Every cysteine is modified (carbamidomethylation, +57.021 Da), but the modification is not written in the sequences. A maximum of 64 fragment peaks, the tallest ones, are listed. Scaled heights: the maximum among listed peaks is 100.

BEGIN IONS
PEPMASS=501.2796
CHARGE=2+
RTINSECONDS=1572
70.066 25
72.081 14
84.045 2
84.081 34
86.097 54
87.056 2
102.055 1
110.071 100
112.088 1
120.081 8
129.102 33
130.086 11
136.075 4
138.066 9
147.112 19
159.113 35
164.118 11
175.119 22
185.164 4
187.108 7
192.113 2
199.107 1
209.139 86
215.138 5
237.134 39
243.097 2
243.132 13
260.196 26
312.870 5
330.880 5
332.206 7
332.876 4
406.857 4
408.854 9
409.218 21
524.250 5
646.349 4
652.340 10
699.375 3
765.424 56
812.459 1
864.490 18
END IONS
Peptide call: HVLKDFSR (99%)
Modifications: none | Calculated mass: 1000.5454 Da | Share of listed intensity explained: 66% | Backbone bonds with an ion: 6 of 7
Fragment matches: 110.071 -> Imm-H; 209.139 -> a2; 765.424 -> y6; 86.097 -> Imm-L/I; 237.134 -> b2; 84.081 -> Imm-K-NH3; 175.119 -> y1; 409.218 -> y3; 864.490 -> y7; 72.081 -> Imm-V; 652.340 -> y5; 120.081 -> Imm-F; 332.206 -> b3-H2O; 524.250 -> y4; 112.088 -> Imm-R-NH3

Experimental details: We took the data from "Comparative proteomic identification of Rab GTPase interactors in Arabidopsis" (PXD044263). Biological source: Arabidopsis thaliana. Sample conditions: strain: Col-0; material: roots; treatment: naphthyl acetic acid; dose: 5 µM; time: 3 days after treatment (17 days growth); medium: 0.3x Murashige and Skoog, 1% sucrose, liquid; extract: anti-GFP co-immunoprecipitation of crosslinked microsomes. Digestion: trypsin. Spectra from Q Exactive.